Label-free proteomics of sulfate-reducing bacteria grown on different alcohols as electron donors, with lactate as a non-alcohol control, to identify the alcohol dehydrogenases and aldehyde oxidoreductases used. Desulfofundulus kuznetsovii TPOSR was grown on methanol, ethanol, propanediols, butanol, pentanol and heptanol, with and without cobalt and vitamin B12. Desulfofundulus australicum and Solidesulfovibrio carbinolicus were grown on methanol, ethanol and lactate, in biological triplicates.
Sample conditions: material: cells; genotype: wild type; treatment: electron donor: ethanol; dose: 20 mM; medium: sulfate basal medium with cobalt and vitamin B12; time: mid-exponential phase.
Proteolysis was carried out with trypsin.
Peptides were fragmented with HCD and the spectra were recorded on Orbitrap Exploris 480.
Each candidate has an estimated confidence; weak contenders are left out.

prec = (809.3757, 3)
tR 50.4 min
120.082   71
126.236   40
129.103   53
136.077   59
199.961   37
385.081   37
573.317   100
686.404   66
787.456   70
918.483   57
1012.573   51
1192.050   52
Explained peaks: 120.082 = imm(F), 136.077 = imm(Y), 573.317 = y5, 686.404 = y6, 787.456 = y7, 918.483 = y8
Top candidate: AVM[+15.9949]DEMFEYFQTMTLPAMVR
Probability correct: 30%
Runners-up: AVMDEM[+15.9949]FEYFQTMTLPAMVR (confidence 25%)
The peaks do not settle the modification site.